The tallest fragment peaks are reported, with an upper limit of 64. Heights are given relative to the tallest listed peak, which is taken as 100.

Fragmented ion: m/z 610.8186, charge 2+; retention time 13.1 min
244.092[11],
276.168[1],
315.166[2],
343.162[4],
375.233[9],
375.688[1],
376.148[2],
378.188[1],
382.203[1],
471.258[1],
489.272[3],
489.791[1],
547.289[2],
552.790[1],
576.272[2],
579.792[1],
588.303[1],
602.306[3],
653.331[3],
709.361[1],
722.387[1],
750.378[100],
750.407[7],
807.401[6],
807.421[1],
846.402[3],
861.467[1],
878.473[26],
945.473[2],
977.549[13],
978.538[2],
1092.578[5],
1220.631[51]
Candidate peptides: {"(+57.02)-ADVKPYDVTR": 0.75, "AD(+57.02)VKPYDVTR": 0.05, "something else": 0.20}
These differ only in where the modification sits.
Neutral mass: 1219.623 Da
Peak assignments, taking the likeliest candidate: 276.168 [y2], 375.233 [y3], 653.331 [y5], 750.378 [y6], 375.688 [y6(2+)], 878.473 [y7], 977.549 [y8], 489.272 [y8(2+)], 1092.578 [y9], 244.092 [b2], 343.162 [b3], 471.258 [b4], 846.402 [b7], 945.473 [b8], 315.166 [a3], 602.306 [precursor-17(2+)], 1220.631 [precursor], 576.272 [int PYDVT]

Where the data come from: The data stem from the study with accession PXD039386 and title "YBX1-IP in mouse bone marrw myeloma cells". Sampled organism(s): Mus musculus. Experimental condition: material: bone marrow myeloma cells; treatment: immunoprecipitation with anti-YBX1 antibody; extract: YBX1 immunoprecipitate, in-gel trypsin digest. Digestion enzyme: trypsin. Instrument used: Q Exactive HF. Fragmentation used: CID.